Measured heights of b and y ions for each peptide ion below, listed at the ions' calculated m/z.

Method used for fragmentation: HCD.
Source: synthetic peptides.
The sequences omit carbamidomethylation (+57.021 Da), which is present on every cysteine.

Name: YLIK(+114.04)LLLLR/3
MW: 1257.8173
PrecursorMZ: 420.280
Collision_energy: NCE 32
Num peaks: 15
175.119 330 y1
201.147 20 y3^2
277.155 420 b2
288.203 350 y2
316.692 10 b4^2
390.239 60 b3
401.287 999 y3
435.300 70 y6^2
491.842 70 y7^2
514.371 849 y4
627.455 699 y5
632.377 60 b4
745.461 60 b5
858.545 10 b6
869.593 190 y6

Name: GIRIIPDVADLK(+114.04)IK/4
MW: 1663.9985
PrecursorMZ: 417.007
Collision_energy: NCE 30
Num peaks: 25
147.113 270 y1
164.111 30 b3^2
171.113 90 b2
220.653 50 b4^2
260.197 350 y2
277.195 50 b5^2
308.213 20 y4^2
325.721 30 b6^2
327.214 659 b3
339.198 10 y8^3
371.549 20 y9^3
401.245 20 y6^2
432.769 10 b8^2
440.298 999 b4
502.335 360 y3
553.382 719 b5
556.819 330 y9^2
615.419 260 y4
730.446 340 y5
765.462 260 b7
801.483 500 y6
864.530 30 b8
900.551 230 y7
1015.578 240 y8
1050.594 20 b10

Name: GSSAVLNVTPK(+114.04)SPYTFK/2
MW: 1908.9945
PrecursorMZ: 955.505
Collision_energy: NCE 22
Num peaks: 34
147.113 20 y1
294.181 50 y2
303.130 80 b4
395.229 70 y3
402.198 210 b5
515.282 170 b6
541.287 30 y8^2
591.811 10 y9^2
629.325 90 b7
641.346 10 y10^2
655.345 190 y5
698.367 60 y11^2
728.394 310 b8
742.377 160 y6
754.909 200 y12^2
804.443 80 y13^2
829.441 290 b9
839.962 40 y14^2
882.452 20 b16^2
883.478 60 y15^2
926.494 20 b10
926.994 20 y16^2
984.515 40 y7
1081.568 999 y8
1168.632 80 b11
1182.615 969 y9
1255.664 80 b12
1281.684 240 y10
1395.727 420 y11
1508.811 220 y12
1515.780 30 b14
1607.879 20 y13
1616.828 20 b15
1763.896 10 b16

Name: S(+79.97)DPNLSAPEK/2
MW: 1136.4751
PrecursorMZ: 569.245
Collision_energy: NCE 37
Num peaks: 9
147.113 250 y1
276.155 80 y2
373.208 999 y3
428.232 280 y8^2
444.245 280 y4
531.277 380 y5
644.361 290 y6
758.404 420 y7
855.457 190 y8

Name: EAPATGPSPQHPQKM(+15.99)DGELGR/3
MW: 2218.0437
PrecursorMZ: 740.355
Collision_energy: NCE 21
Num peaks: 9
201.087 91 b2
470.225 182 b5
527.246 182 b6
573.782 91 y10^2
846.910 817 y15^2
875.420 999 y16^2
925.944 545 y17^2
961.463 182 y18^2
1009.989 272 y19^2

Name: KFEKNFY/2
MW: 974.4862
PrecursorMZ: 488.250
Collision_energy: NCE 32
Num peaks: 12
182.081 999 y1
276.171 114 b2
286.147 57 y4^2
329.150 342 y2
397.713 86 b6^2
405.213 371 b3
533.308 257 b4
571.287 371 y4
647.351 114 b5
700.330 371 y5
794.420 200 b6
847.398 457 y6

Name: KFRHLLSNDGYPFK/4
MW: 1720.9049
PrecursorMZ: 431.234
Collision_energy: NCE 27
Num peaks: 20
147.113 110 y1
196.121 200 y3^2
276.171 20 b2
277.652 20 y4^2
294.181 180 y2
371.205 80 b9^3
390.212 20 b10^3
391.234 809 y3
398.253 60 b6^2
441.769 60 b7^2
498.791 170 b8^2
554.297 70 y4
556.304 160 b9^2
569.331 10 b4
577.298 30 y10^2
584.815 999 b10^2
611.319 50 y5
666.346 50 b11^2
682.415 10 b5
795.499 10 b6

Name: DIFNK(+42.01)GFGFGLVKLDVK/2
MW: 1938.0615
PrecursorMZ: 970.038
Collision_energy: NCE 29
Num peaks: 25
147.113 350 y1
229.118 500 b2
246.181 999 y2
361.208 380 y3
376.187 240 b3
474.292 340 y4
490.230 190 b4
602.387 509 y5
660.335 460 b5
701.456 190 y6
717.357 40 b6
725.427 260 y13^2
782.448 220 y14^2
855.983 270 y15^2
864.425 60 b7
871.561 320 y8
912.525 50 y16^2
1018.630 140 y9
1075.651 649 y10
1222.719 280 y11
1279.741 999 y12
1449.846 230 y13
1563.889 100 y14
1578.868 40 b14
1693.895 190 b15

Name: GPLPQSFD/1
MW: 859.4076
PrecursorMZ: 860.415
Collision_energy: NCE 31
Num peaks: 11
155.081 60 b2
268.166 50 b3
281.113 10 y2
365.218 30 b4
368.145 10 y3
493.277 40 b5
496.204 40 y4
580.309 40 b6
593.257 999 y5
706.341 40 y6
727.377 40 b7

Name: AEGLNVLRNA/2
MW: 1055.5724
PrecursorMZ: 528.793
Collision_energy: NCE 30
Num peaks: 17
201.087 480 b2
204.098 50 y2
258.108 490 b3
343.701 20 y6^2
360.199 270 y3
371.193 50 b4
427.248 20 b8^2
473.283 639 y4
493.275 20 y9^2
572.352 330 y5
584.304 50 b6
686.394 999 y6
799.478 110 y7
853.489 60 b8
856.500 939 y8
967.532 30 b9
985.543 30 y9

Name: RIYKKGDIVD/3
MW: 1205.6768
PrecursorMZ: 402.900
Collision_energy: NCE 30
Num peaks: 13
134.045 360 y1
233.113 40 y2
270.192 30 b2
345.227 50 b5^2
373.737 30 b6^2
431.251 380 b7^2
433.256 40 b3
487.793 999 b8^2
537.327 170 b9^2
561.351 60 b4
689.446 50 b5
746.467 20 b6
861.494 50 b7